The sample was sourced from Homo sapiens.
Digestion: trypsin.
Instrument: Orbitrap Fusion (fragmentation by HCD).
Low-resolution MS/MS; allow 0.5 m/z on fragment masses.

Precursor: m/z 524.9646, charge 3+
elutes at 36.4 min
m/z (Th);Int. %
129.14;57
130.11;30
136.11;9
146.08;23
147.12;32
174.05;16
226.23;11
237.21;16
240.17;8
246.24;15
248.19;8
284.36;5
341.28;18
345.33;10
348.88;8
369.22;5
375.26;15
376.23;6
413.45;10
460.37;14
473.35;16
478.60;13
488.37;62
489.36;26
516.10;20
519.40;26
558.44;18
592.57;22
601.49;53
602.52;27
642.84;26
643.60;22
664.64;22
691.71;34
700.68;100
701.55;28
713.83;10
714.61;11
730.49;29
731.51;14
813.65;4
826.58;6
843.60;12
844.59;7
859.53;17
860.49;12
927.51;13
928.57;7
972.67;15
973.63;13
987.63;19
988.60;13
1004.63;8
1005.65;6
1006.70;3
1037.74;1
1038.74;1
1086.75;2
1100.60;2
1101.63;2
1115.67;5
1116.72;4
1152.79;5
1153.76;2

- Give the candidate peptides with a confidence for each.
  [+42.0106]-MDTLDRVVKPKTK (secure)

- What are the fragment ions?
  700.68: y12²⁺, 129.14: y1-H2O, 601.49: y5, 147.12: y1, 602.52: y5 isotope, 642.84: y11²⁺, 519.40: precursor-H2O³⁺, 146.08: a1, 592.57: y10²⁺, 473.35: y4, 174.05: b1, 237.21: y4²⁺, 972.67: b8, 478.60: y8²⁺, 713.83: b12²⁺, 248.19: y2, 1100.60: b9

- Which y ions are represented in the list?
  y1, y2, y4, y5, y8, y10, y11 and y12.

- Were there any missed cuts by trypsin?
  Missed after R6 and K11; count 2.

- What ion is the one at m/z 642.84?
  m/z 642.84 corresponds to y11²⁺, i.e. the last 11 residues (TLDRVVKPKTK), charge 2+.